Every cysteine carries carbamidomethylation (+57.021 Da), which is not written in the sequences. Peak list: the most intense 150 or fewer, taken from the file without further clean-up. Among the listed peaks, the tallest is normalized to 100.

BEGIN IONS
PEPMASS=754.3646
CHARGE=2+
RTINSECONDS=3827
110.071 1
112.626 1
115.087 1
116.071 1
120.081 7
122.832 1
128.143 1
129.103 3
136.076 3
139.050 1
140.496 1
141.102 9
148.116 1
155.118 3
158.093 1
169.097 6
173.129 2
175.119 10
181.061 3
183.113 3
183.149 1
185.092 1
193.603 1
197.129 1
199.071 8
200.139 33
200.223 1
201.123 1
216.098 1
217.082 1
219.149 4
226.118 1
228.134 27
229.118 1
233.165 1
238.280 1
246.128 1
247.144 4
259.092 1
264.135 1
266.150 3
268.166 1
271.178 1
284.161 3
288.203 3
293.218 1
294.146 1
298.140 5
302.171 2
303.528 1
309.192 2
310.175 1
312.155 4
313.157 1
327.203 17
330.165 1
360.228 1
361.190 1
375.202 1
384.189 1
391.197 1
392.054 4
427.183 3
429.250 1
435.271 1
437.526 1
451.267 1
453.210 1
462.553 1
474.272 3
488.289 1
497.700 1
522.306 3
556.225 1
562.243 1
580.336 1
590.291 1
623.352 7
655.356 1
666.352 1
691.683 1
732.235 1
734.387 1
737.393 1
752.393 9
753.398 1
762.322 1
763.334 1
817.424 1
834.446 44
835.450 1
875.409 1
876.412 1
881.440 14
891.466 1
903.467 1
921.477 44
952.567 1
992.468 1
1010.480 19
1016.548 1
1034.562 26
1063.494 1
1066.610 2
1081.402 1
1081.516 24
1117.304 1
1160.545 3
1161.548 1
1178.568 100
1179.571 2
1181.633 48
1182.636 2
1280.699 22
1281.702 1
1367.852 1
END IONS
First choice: [Acetyl]-SSLPAEEETSFLR (99%)
Theoretical neutral mass: 1506.7202 Da
Precursor error: -3.7 ppm
Intensity explained: 38%
Order not fixed by the main ion series: S1-S2
Ions assigned:
ion	m/z
imm(F)	120.081
y1-17	158.093
y1	175.119
b2-18	199.071
b2	217.082
y2-17	271.178
y2	288.203
internal PAE	298.140
a3	302.171
b3-18	312.155
b3-18 13C	313.157
b3	330.165
internal PAEE	427.183
y3	435.271
y4	522.306
internal PAEEE	556.225
y5	623.352
y6-18	734.387
y6	752.393
y6 13C	753.398
y7	881.440
y8-18	992.468
y8	1010.480
y9	1081.516
y10	1178.568
y10 13C	1179.571

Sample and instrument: The sample material stems from Schistosoma mansoni. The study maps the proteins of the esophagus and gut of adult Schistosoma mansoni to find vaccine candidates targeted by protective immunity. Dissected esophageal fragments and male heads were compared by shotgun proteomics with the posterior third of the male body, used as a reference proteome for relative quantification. Recorded for this sample: material: esophageal fragment; time: adult, 45 days after mouse infection. enzyme=trypsin.